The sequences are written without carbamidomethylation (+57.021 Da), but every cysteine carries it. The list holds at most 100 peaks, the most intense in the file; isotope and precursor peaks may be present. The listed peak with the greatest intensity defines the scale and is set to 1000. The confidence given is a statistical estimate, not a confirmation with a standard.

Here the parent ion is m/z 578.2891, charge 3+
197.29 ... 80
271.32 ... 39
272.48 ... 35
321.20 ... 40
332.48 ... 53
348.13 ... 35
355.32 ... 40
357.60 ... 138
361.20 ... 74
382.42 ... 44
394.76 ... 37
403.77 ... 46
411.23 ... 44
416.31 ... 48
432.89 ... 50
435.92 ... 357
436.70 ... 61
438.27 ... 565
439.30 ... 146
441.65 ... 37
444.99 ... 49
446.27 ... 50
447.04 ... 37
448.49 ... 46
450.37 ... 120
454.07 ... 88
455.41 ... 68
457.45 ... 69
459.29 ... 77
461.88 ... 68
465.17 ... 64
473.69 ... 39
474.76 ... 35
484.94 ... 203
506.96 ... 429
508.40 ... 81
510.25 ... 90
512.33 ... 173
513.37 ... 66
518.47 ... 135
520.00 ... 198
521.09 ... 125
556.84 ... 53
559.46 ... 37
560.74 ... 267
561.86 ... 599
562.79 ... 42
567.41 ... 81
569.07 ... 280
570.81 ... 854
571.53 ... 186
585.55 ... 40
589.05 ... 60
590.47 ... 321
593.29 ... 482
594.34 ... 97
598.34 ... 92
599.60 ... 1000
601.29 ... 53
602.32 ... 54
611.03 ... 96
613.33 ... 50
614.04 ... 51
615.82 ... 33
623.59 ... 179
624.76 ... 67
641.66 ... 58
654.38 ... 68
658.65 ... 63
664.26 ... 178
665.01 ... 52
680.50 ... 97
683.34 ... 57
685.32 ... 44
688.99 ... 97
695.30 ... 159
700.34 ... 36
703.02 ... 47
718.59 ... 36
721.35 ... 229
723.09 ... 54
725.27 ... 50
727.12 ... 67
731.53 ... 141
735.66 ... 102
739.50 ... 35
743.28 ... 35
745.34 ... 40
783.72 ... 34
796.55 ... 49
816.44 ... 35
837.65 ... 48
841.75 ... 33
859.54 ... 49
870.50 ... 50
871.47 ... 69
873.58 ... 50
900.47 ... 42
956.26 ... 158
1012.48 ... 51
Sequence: SRLPGPSFGLGAGPS(+79.97)PR, probability 0.99
Modified residues: phosphorylation on S15
Elemental formula: C73H118N23O24P
Share of listed intensity explained: 47%
Backbone bonds with an ion: 8 of 16
Observed mass: 1731.845 Da
Labelled peaks: y5 (593.29), y6 (664.26), y7 (721.35), y10²⁺ (520.00), y14²⁺ (688.99), b7 (695.30), b9²⁺ (450.37), b10 (1012.48), b10²⁺ (506.96), b12²⁺ (570.81), b13²⁺ (599.60), b15²⁺ (731.53), y4-H3PO4 (438.27), b12-H2O²⁺ (561.86), b13-H2O²⁺ or b6-H2O (590.47), y5 iso1 (594.34)

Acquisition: Recorded for this sample: organism: Chlamydomonas reinhardtii; material: cells; genotype: wild type; medium: photoautotrophic, nitrogen-deficient, air with 5% CO2. Protease: trypsin. MS instrument: LTQ Orbitrap. The fragment scans are low resolution (about ±0.5 m/z).